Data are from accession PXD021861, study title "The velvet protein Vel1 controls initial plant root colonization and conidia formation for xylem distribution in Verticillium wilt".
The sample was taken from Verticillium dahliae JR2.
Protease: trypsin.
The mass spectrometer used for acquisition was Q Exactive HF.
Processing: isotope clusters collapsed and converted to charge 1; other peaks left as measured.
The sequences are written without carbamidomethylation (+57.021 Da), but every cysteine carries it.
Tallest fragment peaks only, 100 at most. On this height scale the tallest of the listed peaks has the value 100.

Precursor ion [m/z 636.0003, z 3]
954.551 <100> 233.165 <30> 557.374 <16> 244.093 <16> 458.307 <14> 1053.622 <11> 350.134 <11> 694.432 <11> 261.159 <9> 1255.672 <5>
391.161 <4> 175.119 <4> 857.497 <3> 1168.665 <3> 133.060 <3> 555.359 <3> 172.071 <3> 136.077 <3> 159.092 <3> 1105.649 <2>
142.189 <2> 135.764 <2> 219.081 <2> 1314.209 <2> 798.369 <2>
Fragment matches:
ion	m/z
y1	175.119
y4	458.307
y5	557.374
y6	694.432
y7	857.497
y8	954.551
y9	1053.622
y10	1168.665
y11	1255.672
b2	261.159
a2	233.165
DQ internal	244.093
FSD internal	350.134
FDQ internal	391.161
Y immonium	136.077
Best match: LFDQFSDVPYHVGIIR (very strong)
PTMs: none
Chemical formula: C90H132N22O24
Monoisotopic mass: 1904.9785 Da
Mass error: +0.3 ppm
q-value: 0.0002